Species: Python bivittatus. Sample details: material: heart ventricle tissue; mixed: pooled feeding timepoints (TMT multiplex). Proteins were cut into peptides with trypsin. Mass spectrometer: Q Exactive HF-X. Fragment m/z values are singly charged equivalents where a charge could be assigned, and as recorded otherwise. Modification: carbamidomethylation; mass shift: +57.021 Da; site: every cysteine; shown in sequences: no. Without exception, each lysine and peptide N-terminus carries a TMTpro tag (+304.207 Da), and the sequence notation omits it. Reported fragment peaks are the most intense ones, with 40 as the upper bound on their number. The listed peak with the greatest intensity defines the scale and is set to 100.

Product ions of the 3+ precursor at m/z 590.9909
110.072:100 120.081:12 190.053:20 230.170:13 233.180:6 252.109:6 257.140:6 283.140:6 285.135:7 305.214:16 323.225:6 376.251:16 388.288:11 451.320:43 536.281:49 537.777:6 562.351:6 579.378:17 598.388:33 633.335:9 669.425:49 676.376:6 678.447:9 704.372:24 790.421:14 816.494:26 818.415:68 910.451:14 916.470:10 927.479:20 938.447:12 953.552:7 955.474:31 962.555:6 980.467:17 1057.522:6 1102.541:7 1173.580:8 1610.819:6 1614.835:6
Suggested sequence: ACPANHFAFK
Est. probability: 99%
PTMs: only the fixed ones | Precursor mass error: -1.3 ppm | Share of listed intensity explained: 78% | Bond coverage: 9 of 9 | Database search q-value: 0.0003 | Protein match: Protein FAM3C (FAM3C, A0A9F2R856) | Protein positions: 63-72 | Organism: Python bivittatus | Residues the ladder does not order: none
Labelled peaks:
110.072 100 immonium H
120.081 12 immonium F
190.053 20 n/a
230.170 13 n/a
233.180 6 n/a
252.109 6 NH internal
257.140 6 HF-CO internal
283.140 6 PAN internal
285.135 7 HF internal
305.214 16 whole tag
323.225 6 n/a
376.251 16 b1
388.288 11 n/a
451.320 43 y1
536.281 49 b2
537.777 6 n/a
562.351 6 n/a
579.378 17 n/a
598.388 33 y2
633.335 9 b3
669.425 49 y3
676.376 6 a4
678.447 9 n/a
704.372 24 b4
790.421 14 a5
816.494 26 y4
818.415 68 b5
910.451 14 n/a
916.470 10 n/a
927.479 20 a6
938.447 12 b6-NH3
953.552 7 y5
955.474 31 b6
962.555 6 n/a
980.467 17 n/a
1057.522 6 n/a
1102.541 7 b7
1173.580 8 b8
1610.819 6 n/a
1614.835 6 n/a